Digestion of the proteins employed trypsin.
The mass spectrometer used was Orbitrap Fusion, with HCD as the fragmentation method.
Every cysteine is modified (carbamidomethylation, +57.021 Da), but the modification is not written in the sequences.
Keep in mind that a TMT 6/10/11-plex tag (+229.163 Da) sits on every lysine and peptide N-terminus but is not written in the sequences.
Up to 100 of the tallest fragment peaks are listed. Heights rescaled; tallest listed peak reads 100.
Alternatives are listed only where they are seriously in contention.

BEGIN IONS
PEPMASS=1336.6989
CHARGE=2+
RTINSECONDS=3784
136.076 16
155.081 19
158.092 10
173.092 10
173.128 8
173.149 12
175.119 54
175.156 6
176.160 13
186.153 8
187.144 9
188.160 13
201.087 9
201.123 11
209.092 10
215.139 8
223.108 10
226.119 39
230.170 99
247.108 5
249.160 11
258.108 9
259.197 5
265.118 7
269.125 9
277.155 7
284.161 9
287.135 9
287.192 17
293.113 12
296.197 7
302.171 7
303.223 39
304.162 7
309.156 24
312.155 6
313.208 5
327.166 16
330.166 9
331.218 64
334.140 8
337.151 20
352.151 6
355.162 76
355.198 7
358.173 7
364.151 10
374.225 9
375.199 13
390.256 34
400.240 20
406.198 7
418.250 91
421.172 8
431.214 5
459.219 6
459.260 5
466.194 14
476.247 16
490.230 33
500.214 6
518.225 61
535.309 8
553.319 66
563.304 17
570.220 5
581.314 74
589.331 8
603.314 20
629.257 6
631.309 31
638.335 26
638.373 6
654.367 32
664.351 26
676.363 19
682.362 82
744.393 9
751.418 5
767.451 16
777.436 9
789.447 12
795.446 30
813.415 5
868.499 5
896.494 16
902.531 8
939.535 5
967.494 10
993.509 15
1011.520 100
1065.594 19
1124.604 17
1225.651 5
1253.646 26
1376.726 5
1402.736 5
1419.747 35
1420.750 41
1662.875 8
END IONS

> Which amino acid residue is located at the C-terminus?
R = arginine.

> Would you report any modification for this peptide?
Negative.

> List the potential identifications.
TSYTLTDLEPGAEYIISITAER (0.99)

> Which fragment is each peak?
175.119 (y1), 304.162 (y2), 375.199 (y3), 476.247 (y4), 589.331 (y5), 676.363 (y6), 789.447 (y7), 902.531 (y8), 1065.594 (y9), 1419.747 (y13), 331.218 (b1), 418.250 (b2), 581.314 (b3), 682.362 (b4), 795.446 (b5), 896.494 (b6), 1011.520 (b7), 1124.604 (b8), 1253.646 (b9), 158.092 (y1-NH3), 287.135 (y2-NH3), 358.173 (y3-NH3), 459.219 (y4-NH3), 400.240 (b2-H2O), 563.304 (b3-H2O), 664.351 (b4-H2O), 777.436 (b5-H2O), 993.509 (b7-H2O), 303.223 (a1), 390.256 (a2), 553.319 (a3), 654.367 (a4), 767.451 (a5), 868.499 (a6), 1225.651 (a9), 155.081 (internal-PG), 173.092 (internal-TA), 173.128 (internal-IS-CO), 187.144 (internal-TL-CO), 201.087 (internal-AE), 201.123 (internal-IS), 215.139 (internal-TL), 226.119 (internal-PGA), 247.108 (internal-YT-H2O), 249.160 (internal-YI-CO), 258.108 (internal-GAE), 265.118 (internal-YT), 277.155 (internal-YI), 284.161 (internal-SIT-H2O), 293.113 (internal-EY), 302.171 (internal-SIT), 312.155 (internal-LTD-H2O), 330.166 (internal-LTD), 334.140 (internal-SYT-H2O), 352.151 (internal-SYT), 355.162 (internal-EPGA), 364.151 (internal-AEY), 406.198 (internal-EYI), 421.172 (internal-GAEY), 431.214 (internal-TLTD), 518.225 (internal-PGAEY), 631.309 (internal-PGAEYI), 136.076 (imm Y), 230.170 (whole tag), 1420.750 (y13+i)

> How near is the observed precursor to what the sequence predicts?
Calculated m/z: 1336.6970; error: +1.4 ppm.

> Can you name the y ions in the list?
y1, y2, y3, y4, y5, y6, y7, y8, y9 and y13.

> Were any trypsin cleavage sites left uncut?
Missed cleavages: none.